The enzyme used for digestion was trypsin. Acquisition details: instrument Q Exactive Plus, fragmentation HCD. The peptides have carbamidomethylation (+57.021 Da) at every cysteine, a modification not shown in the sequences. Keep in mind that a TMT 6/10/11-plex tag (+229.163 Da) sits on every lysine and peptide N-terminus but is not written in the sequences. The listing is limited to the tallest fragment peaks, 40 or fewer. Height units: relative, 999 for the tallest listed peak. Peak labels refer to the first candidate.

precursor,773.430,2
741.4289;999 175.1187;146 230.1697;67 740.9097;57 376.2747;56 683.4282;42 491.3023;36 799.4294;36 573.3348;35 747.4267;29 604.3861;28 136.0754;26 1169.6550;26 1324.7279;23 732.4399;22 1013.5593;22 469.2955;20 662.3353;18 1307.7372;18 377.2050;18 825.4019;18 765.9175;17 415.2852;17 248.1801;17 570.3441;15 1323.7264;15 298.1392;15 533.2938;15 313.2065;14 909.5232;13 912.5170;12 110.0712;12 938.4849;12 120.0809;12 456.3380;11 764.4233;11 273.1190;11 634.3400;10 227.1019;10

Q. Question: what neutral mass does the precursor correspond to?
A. Neutral mass = 2 × (m/z − 1.00728) = 1544.845 Da.

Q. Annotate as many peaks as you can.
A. y(1) (175.1187), y(5) (573.3348), y(7) (799.4294), y(8) (912.5170), y(9) (1013.5593), y(11) (1169.6550), b(1) (377.2050), b(3) (533.2938), b(4) (634.3400), b(5) (747.4267), y(2)-NH3 (273.1190), b(3)-CH4SO (469.2955), b(4)-CH4SO (570.3441), b(5)-CH4SO (683.4282), b(7)-CH4SO (909.5232), b(11)-CH4SO (1307.7372), precursor-CH4SO^2 (741.4289), precursor-H2O^2 (764.4233), tag ion (230.1697)

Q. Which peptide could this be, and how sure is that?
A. M[+15.9949]GVTIPEAVLDR (99%)

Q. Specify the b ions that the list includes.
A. b1, b3, b4 and b5.

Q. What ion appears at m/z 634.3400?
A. m/z 634.3400 is due to b(4), that is, the first 4 residues (MGVT), charge 1+.

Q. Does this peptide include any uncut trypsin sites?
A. No, none.

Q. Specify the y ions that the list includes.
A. y1, y5, y7, y8, y9 and y11.